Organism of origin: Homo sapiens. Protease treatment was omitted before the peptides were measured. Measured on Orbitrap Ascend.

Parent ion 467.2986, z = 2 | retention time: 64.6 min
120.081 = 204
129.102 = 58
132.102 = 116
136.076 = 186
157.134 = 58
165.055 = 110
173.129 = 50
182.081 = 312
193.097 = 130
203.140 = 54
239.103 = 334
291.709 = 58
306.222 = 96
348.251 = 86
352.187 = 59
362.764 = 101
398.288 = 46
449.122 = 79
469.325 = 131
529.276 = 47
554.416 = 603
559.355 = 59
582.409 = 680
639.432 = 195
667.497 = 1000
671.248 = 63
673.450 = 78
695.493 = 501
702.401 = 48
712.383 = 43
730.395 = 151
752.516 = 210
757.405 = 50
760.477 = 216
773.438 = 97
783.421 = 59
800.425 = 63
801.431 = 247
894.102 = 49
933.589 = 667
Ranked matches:
#1 RKIAILGY (confidence 0.98)
PTMs: none
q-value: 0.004
Source protein: GTP-binding protein Rheb (RHEB, Q15382)
Location: 7-14
Taxon: Homo sapiens
Assignments:
120.081 = 204 (unknown)
129.102 = 58 (unknown)
132.102 = 116 (unknown)
136.076 = 186 (imm Y)
157.134 = 58 (unknown)
165.055 = 110 (unknown)
173.129 = 50 (unknown)
182.081 = 312 (y1)
193.097 = 130 (unknown)
203.140 = 54 (unknown)
239.103 = 334 (y2)
291.709 = 58 (b5++)
306.222 = 96 (unknown)
348.251 = 86 (b6++)
352.187 = 59 (y3)
362.764 = 101 (unknown)
398.288 = 46 (b3)
449.122 = 79 (unknown)
469.325 = 131 (b4)
529.276 = 47 (unknown)
554.416 = 603 (a5)
559.355 = 59 (unknown)
582.409 = 680 (b5)
639.432 = 195 (unknown)
667.497 = 1000 (a6)
671.248 = 63 (unknown)
673.450 = 78 (unknown)
695.493 = 501 (b6)
702.401 = 48 (unknown)
712.383 = 43 (unknown)
730.395 = 151 (unknown)
752.516 = 210 (b7)
757.405 = 50 (unknown)
760.477 = 216 (unknown)
773.438 = 97 (unknown)
783.421 = 59 (unknown)
800.425 = 63 (unknown)
801.431 = 247 (unknown)
894.102 = 49 (unknown)
933.589 = 667 (parent)